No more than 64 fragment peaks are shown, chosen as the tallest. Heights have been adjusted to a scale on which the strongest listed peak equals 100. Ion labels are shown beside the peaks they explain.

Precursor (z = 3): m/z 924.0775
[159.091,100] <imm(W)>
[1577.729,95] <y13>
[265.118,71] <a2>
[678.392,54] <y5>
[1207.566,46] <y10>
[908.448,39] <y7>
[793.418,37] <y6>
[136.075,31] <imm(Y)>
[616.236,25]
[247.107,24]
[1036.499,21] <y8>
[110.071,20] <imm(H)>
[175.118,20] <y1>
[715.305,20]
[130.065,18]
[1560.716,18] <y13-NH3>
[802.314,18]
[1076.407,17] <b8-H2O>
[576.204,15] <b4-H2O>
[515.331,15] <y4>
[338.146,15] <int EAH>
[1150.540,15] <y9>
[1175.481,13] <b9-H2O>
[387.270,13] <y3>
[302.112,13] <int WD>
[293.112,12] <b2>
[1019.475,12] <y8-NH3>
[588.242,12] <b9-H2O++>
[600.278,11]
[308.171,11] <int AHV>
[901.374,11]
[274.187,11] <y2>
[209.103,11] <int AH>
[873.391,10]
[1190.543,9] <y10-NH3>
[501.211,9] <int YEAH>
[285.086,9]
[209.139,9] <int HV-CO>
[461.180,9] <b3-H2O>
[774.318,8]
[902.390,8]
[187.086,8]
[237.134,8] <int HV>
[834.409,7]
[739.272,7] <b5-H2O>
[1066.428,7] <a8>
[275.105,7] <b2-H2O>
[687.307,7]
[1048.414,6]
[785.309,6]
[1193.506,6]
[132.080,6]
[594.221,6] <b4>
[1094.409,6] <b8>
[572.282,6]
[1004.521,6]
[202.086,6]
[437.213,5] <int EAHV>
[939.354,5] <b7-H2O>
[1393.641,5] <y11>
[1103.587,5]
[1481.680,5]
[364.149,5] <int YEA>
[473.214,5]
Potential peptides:
* EYWDYEAHVPSWGNQDDYQLVR (99%)
Modified residues: none
Elemental formula: C126H168N32O40
Theoretical neutral mass: 2769.2096 Da
Explained intensity: 78%
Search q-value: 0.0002
Measured neutral mass: 2769.211 Da
Residues whose order the peaks leave open: E1-Y2, W3-D4, Y5-H8, P10-S11

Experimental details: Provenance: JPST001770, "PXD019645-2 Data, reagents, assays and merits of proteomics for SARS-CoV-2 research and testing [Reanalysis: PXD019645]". Cell line proteomes, deep-scale with peptide fractionation; LC-MS/MS on an Orbitrap Fusion Lumos; reanalysed with MaxQuant. Protein cleavage by trypsin. MS/MS acquired on Orbitrap Fusion Lumos.